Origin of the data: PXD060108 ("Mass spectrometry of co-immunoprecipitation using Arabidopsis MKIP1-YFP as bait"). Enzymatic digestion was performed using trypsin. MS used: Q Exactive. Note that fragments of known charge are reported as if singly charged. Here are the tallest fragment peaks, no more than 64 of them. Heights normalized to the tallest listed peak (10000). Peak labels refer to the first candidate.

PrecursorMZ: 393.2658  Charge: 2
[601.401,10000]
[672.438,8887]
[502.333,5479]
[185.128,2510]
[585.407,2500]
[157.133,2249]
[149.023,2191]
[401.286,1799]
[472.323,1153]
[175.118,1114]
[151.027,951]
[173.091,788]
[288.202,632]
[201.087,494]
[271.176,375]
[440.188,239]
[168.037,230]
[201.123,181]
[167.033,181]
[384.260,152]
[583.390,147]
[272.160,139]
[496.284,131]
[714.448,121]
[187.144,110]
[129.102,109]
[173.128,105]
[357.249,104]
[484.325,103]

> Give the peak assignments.
- a2, 157.13
- internal VT-CO, 173.13
- y1, 175.12
- b2, 185.13
- internal VT, 201.12
- y2-NH3, 271.18
- internal AVT, 272.16
- y2, 288.20
- parent-H2O²⁺, 384.26
- y3, 401.29
- y4-H2O, 484.33
- y4, 502.33
- y5-H2O, 583.39
- y5, 601.40
- y6, 672.44

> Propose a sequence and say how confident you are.
IAVTLLR
Probability correct: 0.98

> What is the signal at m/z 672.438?
The annotation at m/z 672.438 is y6, which stands for the last 6 residues (AVTLLR), charge 1+.

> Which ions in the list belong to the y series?
y1, y2, y3, y4, y5 and y6.